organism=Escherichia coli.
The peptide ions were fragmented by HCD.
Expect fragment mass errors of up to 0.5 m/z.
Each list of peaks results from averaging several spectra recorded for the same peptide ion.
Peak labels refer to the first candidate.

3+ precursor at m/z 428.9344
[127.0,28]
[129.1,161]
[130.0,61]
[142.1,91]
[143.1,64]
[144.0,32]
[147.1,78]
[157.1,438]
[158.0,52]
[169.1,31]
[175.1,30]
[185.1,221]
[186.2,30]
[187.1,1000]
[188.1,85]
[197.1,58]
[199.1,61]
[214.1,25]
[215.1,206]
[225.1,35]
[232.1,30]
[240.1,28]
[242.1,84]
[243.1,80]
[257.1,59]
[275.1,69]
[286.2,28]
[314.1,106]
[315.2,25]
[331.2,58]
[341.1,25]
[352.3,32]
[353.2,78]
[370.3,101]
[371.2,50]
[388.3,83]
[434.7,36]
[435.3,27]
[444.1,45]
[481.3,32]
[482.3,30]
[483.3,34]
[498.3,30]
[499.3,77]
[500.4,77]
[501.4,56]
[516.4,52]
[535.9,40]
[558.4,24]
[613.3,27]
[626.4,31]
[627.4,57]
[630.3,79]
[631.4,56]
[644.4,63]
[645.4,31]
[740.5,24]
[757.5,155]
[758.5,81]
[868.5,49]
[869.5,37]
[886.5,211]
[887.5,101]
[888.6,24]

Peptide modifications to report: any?
No, nothing to report.

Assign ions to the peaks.
ion	m/z
y(1)-H2O	129.1
y(1)	147.1
a(2)	187.1
b(2)-H2O	197.1
b(2)	215.1
y(2)	275.1
b(3)	286.2
y(3)-H2O	370.3
y(3)	388.3
y(4)-H2O	498.3
y(4)-NH3	499.3
y(4)	516.4
y(9) 2+	535.9
y(5)	644.4
y(5) M+1	645.4
y(6)	757.5
y(6) M+1	758.5
y(7)	886.5
y(7) M+1	887.5

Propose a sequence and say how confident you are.
TIALELQQLKK - 99%